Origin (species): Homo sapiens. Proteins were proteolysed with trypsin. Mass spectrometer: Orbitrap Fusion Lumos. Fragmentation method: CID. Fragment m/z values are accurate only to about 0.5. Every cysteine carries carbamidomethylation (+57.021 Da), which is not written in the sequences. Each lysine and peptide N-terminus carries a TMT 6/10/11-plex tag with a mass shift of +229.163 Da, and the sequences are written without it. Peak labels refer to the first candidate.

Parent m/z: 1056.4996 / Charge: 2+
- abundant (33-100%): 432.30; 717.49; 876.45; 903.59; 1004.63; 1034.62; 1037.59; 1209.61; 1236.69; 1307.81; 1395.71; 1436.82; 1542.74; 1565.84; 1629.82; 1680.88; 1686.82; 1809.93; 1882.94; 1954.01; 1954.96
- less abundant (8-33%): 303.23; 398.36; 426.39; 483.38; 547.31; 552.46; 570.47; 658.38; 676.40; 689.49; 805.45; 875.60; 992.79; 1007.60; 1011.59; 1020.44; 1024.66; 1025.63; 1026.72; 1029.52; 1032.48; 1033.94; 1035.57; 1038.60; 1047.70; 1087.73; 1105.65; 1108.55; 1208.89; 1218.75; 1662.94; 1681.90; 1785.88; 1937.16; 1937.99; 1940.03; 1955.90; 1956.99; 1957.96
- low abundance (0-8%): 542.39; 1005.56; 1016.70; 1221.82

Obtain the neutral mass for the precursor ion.
A neutral mass of 2110.985 Da follows from (m/z − 1.00728) × 2.

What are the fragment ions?
  303.23 y2
  398.36 a2
  426.39 b2
  432.30 y3
  483.38 b3
  542.39 a4
  547.31 y4
  552.46 b4-H2O
  570.47 b4
  658.38 y5-H2O
  676.40 y5
  689.49 a5
  717.49 b5
  805.45 y6
  875.60 a6
  876.45 y7
  903.59 b6
  1004.63 b7
  1005.56 b7 M+1
  1007.60 y8
  1047.70 prec-H2O^2+
  1087.73 b8-H2O
  1105.65 b8
  1108.55 y9
  1209.61 y10
  1218.75 b9-H2O
  1236.69 b9
  1307.81 b10
  1395.71 y11
  1436.82 b11
  1542.74 y12
  1565.84 b12
  1629.82 y13
  1662.94 b13-H2O
  1680.88 b13
  1681.90 b13 M+1
  1686.82 y14
  1785.88 y15
  1809.93 b14
  1937.99 b15

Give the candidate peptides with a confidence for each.
- PVGSFWTTMAEEDEQR [99%]